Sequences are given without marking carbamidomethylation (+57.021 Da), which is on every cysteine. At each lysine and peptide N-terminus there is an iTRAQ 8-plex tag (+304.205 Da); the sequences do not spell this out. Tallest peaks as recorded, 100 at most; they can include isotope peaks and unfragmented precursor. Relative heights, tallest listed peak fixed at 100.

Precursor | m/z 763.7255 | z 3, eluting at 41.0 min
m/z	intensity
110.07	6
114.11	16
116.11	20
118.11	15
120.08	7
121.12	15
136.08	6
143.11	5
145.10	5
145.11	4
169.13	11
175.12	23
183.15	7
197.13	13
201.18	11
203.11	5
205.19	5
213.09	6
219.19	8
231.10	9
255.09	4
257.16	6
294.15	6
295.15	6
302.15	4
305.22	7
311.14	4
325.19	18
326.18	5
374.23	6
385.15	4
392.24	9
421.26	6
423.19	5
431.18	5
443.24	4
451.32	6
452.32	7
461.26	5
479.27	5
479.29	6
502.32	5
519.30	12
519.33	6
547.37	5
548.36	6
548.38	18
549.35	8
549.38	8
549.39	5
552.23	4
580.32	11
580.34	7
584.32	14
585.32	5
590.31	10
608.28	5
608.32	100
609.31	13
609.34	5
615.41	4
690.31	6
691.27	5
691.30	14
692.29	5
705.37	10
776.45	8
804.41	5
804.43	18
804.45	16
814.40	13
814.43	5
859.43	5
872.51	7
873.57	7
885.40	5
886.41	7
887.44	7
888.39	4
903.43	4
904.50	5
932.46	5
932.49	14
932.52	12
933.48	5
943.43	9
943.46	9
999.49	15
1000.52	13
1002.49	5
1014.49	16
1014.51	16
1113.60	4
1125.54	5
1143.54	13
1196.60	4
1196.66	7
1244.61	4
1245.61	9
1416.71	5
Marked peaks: 175.12 y1, 421.26 y3, 584.32 y4, 814.40 y6, 943.46 y7, 1014.49 y8, 1143.54 y9, 392.24 b1, 479.27 b2, 608.32 b3, 705.37 b4, 804.43 b5, 932.49 b6, 257.16 y2-17, 1125.54 y9-18, 461.26 b2-18, 590.31 b3-18, 580.32 a3, 776.45 a5, 904.50 a6, 325.19 internal-PVQ, 136.08 imm Y, 114.11 reporter, 116.11 reporter, 118.11 reporter, 121.12 reporter
Proposed peptides:
1) SSEPVQLTEAETEYFVR (confidence 0.99)
Elemental formula: C94[13C]7H157N24[15N]O35
Theoretical neutral mass: 2288.1479 Da
Precursor error: +3.0 ppm
Explained intensity: 43%
From protein: Coatomer subunit gamma (COPG2, A0ABI7WRT2)
Residues: 646-662
Taxon: Felis catus
Order taken from the database: L7-T8, T12-E13, F15-V16

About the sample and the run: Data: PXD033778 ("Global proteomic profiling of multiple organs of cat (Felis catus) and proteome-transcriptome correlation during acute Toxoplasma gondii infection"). The biological material was derived from Felis catus. Conditions of this sample: time: 7 days post-infection. The digesting enzyme was trypsin. The data come from TripleTOF 5600.